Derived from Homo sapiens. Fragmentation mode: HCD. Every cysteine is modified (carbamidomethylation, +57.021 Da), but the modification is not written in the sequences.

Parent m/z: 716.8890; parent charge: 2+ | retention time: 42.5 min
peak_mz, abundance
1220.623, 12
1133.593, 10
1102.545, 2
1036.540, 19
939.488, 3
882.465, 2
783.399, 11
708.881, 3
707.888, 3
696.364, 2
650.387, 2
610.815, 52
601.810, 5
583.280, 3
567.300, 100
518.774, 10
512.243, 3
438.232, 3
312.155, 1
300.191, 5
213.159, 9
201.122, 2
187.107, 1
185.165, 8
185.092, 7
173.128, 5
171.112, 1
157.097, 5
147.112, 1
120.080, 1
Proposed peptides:
1) LVSPPGVSIASYSR, probability 99%
Modified residues: none
Elemental formula: C64H105N17O20
Calculated mass: 1431.7722 Da
Explained intensity: 97%
Order taken from the database: L1-V2, S11-R14
Fragment assignments: {"512.243": "y4", "583.280": "y5 +A", "696.364": "y6 +I", "783.399": "y7 +S", "882.465": "y8 +V", "939.488": "y9 +G", "1036.540": "y10 +P", "518.774": "y10 2+", "1133.593": "y11 +P", "567.300": "y11 2+", "1220.623": "y12 +S", "610.815": "y12 2+", "213.159": "b2 +LV", "300.191": "b3 +S", "650.387": "b7", "601.810": "y12-H2O 2+", "185.165": "a2", "707.888": "prec-H2O 2+", "157.097": "internal-GV", "173.128": "internal-SI-CO", "185.092": "internal-SP", "187.107": "internal-VS", "201.122": "internal-SI", "438.232": "internal-PPGVS"}